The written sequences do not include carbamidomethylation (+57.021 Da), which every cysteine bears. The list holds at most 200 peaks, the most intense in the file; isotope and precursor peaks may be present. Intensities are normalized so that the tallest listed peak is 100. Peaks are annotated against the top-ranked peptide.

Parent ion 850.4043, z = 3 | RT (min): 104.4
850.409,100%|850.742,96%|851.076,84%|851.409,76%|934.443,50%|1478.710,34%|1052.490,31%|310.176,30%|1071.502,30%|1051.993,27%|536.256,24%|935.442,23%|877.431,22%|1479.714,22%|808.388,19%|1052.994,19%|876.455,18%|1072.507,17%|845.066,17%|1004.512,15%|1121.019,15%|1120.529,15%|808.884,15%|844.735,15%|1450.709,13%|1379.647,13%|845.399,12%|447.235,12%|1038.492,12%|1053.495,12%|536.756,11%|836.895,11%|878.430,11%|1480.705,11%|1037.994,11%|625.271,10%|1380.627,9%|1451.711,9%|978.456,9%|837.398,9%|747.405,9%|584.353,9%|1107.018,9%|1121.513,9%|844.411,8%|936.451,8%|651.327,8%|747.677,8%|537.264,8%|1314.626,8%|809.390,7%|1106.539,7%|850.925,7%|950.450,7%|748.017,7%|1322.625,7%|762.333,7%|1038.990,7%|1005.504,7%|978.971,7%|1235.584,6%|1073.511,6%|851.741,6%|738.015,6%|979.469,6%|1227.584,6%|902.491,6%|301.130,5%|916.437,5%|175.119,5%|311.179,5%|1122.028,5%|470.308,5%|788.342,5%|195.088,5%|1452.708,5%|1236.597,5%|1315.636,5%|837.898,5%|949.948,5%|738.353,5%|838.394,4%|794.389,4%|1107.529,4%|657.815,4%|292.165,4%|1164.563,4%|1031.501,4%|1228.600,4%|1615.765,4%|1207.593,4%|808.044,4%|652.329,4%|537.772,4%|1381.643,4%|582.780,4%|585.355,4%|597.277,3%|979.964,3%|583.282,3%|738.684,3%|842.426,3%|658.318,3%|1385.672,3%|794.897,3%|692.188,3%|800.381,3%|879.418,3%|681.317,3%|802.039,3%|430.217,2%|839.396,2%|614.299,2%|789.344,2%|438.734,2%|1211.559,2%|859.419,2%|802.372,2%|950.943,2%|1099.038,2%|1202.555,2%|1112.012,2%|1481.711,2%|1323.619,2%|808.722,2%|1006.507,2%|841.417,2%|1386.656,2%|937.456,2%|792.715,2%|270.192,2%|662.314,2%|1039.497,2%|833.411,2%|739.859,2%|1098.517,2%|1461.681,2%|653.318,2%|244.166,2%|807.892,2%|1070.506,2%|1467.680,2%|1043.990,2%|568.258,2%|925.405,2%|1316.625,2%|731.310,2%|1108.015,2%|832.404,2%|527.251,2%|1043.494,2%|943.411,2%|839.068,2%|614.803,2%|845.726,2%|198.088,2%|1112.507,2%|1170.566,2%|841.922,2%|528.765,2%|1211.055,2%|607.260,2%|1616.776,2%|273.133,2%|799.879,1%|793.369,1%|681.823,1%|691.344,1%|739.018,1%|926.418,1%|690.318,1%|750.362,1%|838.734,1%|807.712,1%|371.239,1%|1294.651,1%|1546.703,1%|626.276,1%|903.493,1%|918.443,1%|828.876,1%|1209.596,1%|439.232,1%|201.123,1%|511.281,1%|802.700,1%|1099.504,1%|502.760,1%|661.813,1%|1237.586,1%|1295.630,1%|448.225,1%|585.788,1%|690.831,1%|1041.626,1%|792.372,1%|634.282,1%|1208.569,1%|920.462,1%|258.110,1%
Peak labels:
310.176,y2
447.235,y3
651.327,y5
877.431,y7
934.443,y8
1071.502,y9
536.256,y9^2
1170.566,y10
585.788,y10^2
1227.584,y11
614.299,y11^2
1314.626,y12
657.815,y12^2
1385.672,y13
270.192,b2
371.239,b3
470.308,b4
584.353,b5
747.405,b6
876.455,b7
438.734,b7^2
1004.512,b8
502.760,b8^2
1164.563,b9
582.780,b9^2
1235.584,b10
1322.625,b11
661.813,b11^2
1379.647,b12
690.318,b12^2
1478.710,b13
739.859,b13^2
1615.765,b14
808.388,b14^2
836.895,b15^2
949.948,b17^2
978.456,b18^2
1051.993,b19^2
1120.529,b20^2
292.165,y2-18
916.437,y8-18
527.251,y9-18^2
1209.596,y11-18
828.876,y15-17^2
430.217,b7-17^2
681.317,b12-18^2
1461.681,b13-17
799.879,b14-17^2
1112.012,b20-17^2
1207.593,a10
1450.709,a13
844.411,parent-18^3
844.735,parent-17^3
850.409,parent^3
195.088,int. HG
201.123,int. TV
258.110,int. EQ
273.133,int. HY-28
301.130,int. HY
311.179,y2+i
439.232,b7^2+i
536.756,y9^2+i
583.282,b9^2+i
585.355,b5+i
614.803,y11^2+i
652.329,y5+i
658.318,y12^2+i
662.314,b11^2+i
681.823,b12-18^2+i
808.884,b14^2+i
809.390,b14^2+2i
837.398,b15^2+i
837.898,b15^2+2i
838.394,b15^2+3i
845.066,parent-17^3+i
845.399,parent-17^3+2i
845.726,parent-17^3+3i
850.742,parent^3+i
851.076,parent^3+2i
851.409,parent^3+3i
878.430,y7+i
935.442,y8+i
936.451,y8+2i
937.456,y8+3i
950.450,b17^2+i
1052.490,b19^2+i
1052.994,b19^2+2i
1053.495,b19^2+3i
1072.507,y9+i
1073.511,y9+2i
1112.507,b20-17^2+i
1236.597,b10+i
1315.636,y12+i
1323.619,b11+i
1451.711,a13+i
1452.708,a13+2i
1479.714,b13+i
1480.705,b13+2i
1481.711,b13+3i
1616.776,b14+i
Candidate peptides: {"RLTVNYEQCASGVHGPEGFHYK": "secure, 99%"}
Modified residues: only the fixed ones
Formula: C112H165N33O34S
Bond coverage: 18 of 21
From protein: Interferon-induced, double-stranded RNA-activated protein kinase (EIF2AK2, P19525)
Organism: Homo sapiens
Measured neutral mass: 2548.191 Da
Order not fixed by the main ion series: R1-L2, P16-E17, Y21-K22

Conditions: Biological source: Homo sapiens. Recorded for this sample: material: high-grade serous ovarian tumour tissue; clinical group: high-grade serous ovarian cancer. Digested with trypsin. Fragmentation: HCD.